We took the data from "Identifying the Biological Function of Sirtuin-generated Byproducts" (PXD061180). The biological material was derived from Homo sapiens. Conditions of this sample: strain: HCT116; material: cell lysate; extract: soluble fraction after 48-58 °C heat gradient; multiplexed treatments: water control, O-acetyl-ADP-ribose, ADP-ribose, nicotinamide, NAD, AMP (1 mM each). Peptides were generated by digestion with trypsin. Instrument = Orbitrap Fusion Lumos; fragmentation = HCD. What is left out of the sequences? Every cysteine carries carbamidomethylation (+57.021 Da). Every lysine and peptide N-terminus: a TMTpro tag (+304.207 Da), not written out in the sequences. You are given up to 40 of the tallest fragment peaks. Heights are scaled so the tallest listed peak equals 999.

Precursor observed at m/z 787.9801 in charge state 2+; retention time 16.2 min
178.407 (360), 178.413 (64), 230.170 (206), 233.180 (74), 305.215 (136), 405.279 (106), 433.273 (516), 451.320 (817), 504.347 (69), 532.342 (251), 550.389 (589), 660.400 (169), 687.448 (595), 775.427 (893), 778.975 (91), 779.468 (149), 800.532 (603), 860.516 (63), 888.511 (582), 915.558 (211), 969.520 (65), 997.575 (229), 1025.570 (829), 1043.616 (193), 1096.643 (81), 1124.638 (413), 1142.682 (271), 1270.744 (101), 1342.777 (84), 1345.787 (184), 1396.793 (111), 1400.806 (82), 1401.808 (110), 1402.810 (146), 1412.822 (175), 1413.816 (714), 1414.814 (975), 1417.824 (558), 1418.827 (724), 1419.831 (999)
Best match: QVQDLHVK
Confidence: 0.99
Mods: only the fixed ones
Chemical formula: C58[13C]14H121N15[15N]4O19
Theoretical neutral mass: 1573.9437 Da
Matched intensity: 58%
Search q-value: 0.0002
Source protein: Protein Hook homolog 1 (HOOK1, Q9UJC3)
Residues: 377-384
Species: Homo sapiens
Measured neutral mass: 1573.946 Da
Order taken from the database: none
Fragment ions: 451.320 is y1, 550.389 is y2, 687.448 is y3, 800.532 is y4, 915.558 is y5, 1043.616 is y6, 1142.682 is y7, 433.273 is b1, 532.342 is b2, 660.400 is b3, 775.427 is b4, 888.511 is b5, 1025.570 is b6, 1124.638 is b7, 405.279 is a1, 504.347 is a2, 860.516 is a5, 997.575 is a6, 1096.643 is a7, 778.975 is parent-H2O²⁺, 779.468 is parent-NH3²⁺, 305.215 is tag ion